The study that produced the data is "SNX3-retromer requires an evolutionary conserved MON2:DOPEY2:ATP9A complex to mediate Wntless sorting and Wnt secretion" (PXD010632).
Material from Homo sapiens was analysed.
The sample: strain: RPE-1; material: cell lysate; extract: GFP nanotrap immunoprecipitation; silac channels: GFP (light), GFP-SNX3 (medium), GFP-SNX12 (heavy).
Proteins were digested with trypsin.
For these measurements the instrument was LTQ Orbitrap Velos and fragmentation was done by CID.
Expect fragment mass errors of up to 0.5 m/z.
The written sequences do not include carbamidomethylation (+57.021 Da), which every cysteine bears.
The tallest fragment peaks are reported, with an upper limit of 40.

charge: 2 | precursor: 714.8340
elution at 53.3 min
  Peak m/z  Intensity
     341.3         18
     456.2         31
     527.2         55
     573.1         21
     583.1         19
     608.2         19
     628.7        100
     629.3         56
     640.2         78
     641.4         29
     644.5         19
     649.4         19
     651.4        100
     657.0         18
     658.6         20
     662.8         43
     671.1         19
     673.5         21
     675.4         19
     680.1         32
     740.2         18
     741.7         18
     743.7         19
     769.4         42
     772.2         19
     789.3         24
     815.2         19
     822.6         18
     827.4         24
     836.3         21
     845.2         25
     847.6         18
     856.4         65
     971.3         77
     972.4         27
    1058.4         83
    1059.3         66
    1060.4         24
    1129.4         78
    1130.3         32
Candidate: LGEASDSELADADK[Label:13C(6)15N(2)]
Certainty: 99%
Not ruled out: -
Elemental formula: C51[13C]6H93N13[15N]2O27
Calculated mass: 1427.6507 Da
Precursor error: +1.9 ppm
Explained intensity: 49%
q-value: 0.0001
Organism: Homo sapiens
Peak annotations: 456.2 is y4, 527.2 is y5, 640.2 is y6, 769.4 is y7, 856.4 is y8, 971.3 is y9, 1058.4 is y10, 1129.4 is y11, 573.1 is b6, 789.3 is b8, 641.4 is y6 M+1, 972.4 is y9 M+1, 1059.3 is y10 M+1, 1130.3 is y11 M+1